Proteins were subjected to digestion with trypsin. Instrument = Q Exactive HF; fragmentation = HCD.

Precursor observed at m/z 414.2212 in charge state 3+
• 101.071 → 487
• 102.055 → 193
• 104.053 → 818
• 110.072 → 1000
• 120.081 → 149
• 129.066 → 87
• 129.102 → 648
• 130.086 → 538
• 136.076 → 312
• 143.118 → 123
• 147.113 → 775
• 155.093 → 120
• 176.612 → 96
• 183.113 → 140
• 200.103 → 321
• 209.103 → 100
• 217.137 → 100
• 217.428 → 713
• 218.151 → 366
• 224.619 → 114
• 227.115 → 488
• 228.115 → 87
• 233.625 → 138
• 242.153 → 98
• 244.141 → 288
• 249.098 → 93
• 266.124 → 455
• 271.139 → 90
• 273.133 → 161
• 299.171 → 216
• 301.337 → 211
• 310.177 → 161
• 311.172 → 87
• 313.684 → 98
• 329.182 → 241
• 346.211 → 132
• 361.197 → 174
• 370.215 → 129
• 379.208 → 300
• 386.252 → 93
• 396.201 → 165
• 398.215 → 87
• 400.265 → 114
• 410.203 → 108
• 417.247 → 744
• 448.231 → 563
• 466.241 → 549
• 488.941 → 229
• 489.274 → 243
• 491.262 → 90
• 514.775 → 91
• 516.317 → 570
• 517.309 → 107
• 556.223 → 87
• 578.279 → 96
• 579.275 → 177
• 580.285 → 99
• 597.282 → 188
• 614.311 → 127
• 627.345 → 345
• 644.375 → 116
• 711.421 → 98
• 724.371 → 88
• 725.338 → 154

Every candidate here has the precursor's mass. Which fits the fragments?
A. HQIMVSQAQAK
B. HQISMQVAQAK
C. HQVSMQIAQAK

HQISMQVAQAK, candidate B.

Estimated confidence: 0.99
Ion assignments:
- 147.113: y1
- 218.151: y2
- 346.211: y3
- 417.247: y4
- 516.317: y5
- 644.375: y6
- 266.124: b2
- 379.208: b3
- 466.241: b4
- 233.625: b4^2
- 597.282: b5
- 725.338: b6
- 448.231: b8^2
- 129.102: y1-H2O
- 130.086: y1-NH3
- 329.182: y3-NH3
- 627.345: y6-NH3
- 249.098: b2-NH3
- 361.197: b3-H2O
- 224.619: b4-H2O^2
- 579.275: b5-H2O
- 200.103: internal AQ
- 271.139: internal AQA
- 299.171: internal QVA
- 101.071: imm(Q)
- 104.053: imm(M)
- 110.072: imm(H)